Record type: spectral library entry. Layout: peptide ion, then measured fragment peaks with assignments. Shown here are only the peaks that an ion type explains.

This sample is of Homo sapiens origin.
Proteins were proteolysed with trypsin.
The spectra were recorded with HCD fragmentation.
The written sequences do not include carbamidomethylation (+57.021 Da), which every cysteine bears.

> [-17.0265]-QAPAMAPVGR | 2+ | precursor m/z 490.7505
175.119 72 <y1>;
280.130 182 <b3>;
351.167 324 <b4>;
399.722 999 <y8++>;
428.265 527 <y4>;
482.209 209 <b5>;
482.268 88 <y5-NH3>;
499.300 444 <y5>;
630.343 252 <y6>;
701.383 71 <y7>;
798.438 265 <y8>
Estimated probability: 90%

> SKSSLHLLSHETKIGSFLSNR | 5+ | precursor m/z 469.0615
110.072 155 <imm H>;
120.082 199 <imm F>;
171.114 44 <int(IG)>;
175.120 87 <y1>;
216.135 93 <b2>;
245.144 49 <y4++>;
251.152 36 <int(LH)>;
272.138 34 <y2-NH3>;
289.163 92 <y2>;
320.676 54 <b6++>;
359.167 47 <y3-NH3>;
376.196 999 <y3>;
407.220 30 <b11+++>;
425.217 33 <int(SSLH)>;
465.460 29 <precursor-H2O^5>;
465.658 44 <precursor-NH3^5>;
485.278 36 <b5-H2O>;
489.281 425 <y4>;
503.284 34 <b5>;
536.799 31 <b10-H2O++>;
537.298 61 <b10-NH3++>;
545.808 38 <b10++>;
567.985 30 <y15+++>;
610.332 32 <b11++>;
617.339 34 <y11-H2O++>;
618.341 38 <b17+++>;
626.343 32 <y11++>;
636.352 59 <y5>;
640.344 57 <b6>;
660.857 29 <b12++>;
661.357 32 <b12++ isotope>;
723.389 32 <y6>;
724.905 27 <b13++>;
780.403 93 <y7>;
893.480 37 <y8>
Estimated probability: 98%